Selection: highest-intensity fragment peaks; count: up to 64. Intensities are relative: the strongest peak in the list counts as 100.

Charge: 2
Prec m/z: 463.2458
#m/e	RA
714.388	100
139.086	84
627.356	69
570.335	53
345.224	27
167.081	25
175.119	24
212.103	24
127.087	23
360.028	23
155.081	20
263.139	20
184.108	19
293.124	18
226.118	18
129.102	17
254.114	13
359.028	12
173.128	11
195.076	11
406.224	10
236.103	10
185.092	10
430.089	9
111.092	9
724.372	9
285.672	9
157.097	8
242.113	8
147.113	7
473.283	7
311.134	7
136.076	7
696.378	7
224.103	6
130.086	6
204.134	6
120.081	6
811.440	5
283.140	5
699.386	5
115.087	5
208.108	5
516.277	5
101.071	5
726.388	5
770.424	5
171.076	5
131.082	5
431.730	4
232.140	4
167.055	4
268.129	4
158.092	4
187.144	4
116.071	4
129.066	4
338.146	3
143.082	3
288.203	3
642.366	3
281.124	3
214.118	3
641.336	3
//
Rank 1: [Carbamidomethyl]-GPSGPQGIR
Est. probability: 80%
Could also be: anything else [20%]
Neutral mass: 924.477 Da
Assigned peaks:
101.071,Imm-Q
127.087,int(GP-CO)
155.081,int(GP)
157.097,int(PS-CO)
158.092,y1-NH3
167.081,int(PS-H2O)
175.119,y1
184.108,a2
185.092,int(PS)
212.103,b2
224.103,int(PSG-H2O)
226.118,int(PQ)
242.113,int(PSG)
281.124,b3-H2O
283.140,int(GPQ)
285.672,y5^2+
288.203,y2
338.146,b4-H2O
345.224,y3
406.224,y8^2+
473.283,y4
570.335,y5
627.356,y6
696.378,y7-H2O
714.388,y7
811.440,y8

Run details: The study's record names Homo sapiens and Mus musculus. Sample conditions: strain: HEp3; material: tumor xenograft; health: head and neck squamous cell carcinoma; tumor state: dormant; extract: decellularized ECM-enriched insoluble fraction. Proteolytic enzyme: trypsin. These spectra were measured on LTQ Orbitrap Velos.